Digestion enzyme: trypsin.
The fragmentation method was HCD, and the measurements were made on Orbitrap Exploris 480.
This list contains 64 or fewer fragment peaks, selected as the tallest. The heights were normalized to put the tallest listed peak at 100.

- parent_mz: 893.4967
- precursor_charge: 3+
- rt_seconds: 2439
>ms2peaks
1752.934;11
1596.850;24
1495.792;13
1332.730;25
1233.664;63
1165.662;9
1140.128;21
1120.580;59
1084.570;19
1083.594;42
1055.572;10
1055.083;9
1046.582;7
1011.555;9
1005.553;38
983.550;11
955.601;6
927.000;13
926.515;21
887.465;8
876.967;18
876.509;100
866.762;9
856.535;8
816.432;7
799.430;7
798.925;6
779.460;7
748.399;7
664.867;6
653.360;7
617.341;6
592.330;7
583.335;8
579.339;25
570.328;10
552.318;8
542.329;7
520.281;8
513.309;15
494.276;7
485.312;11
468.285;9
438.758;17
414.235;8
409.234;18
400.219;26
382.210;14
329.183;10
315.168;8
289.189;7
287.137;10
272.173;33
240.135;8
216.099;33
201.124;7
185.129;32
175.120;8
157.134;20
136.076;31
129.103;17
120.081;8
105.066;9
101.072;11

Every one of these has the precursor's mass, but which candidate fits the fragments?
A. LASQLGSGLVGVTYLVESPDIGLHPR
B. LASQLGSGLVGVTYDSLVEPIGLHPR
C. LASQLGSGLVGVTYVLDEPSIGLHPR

Option C: LASQLGSGLVGVTYVLDEPSIGLHPR. Matched ions (b and y): 22 for A, 21 for B and 27 for C.

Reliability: very high
Annotated peaks: imm. Q 101.072, imm. Y 136.076, a2 157.134, y1 175.120, b2 185.129, internal VT 201.124, internal SQ 216.099, y2 272.173, internal ASQ 287.137, internal LGSG 315.168, internal SQL 329.183, b4-H2O 382.210, b4 400.219, y3 409.234, y8^2 438.758, internal PSIGL 468.285, a5 485.312, y9-H2O^2 494.276, b5 513.309, a6 542.329, b6-H2O 552.318, b6 570.328, y5 579.339, y11^2 617.341, y13^2 748.399, y7 779.460, y14^2 798.925, y14^2 13C 799.430, y8 876.509, y16^2 876.967, b11 983.550, y9 1005.553, y19^2 1011.555, y20^2 1055.083, y21^2 1083.594, y10 1120.580, y22^2 1140.128, b13-H2O 1165.662, y11 1233.664, y12 1332.730, y13 1495.792, y14 1596.850, y16 1752.934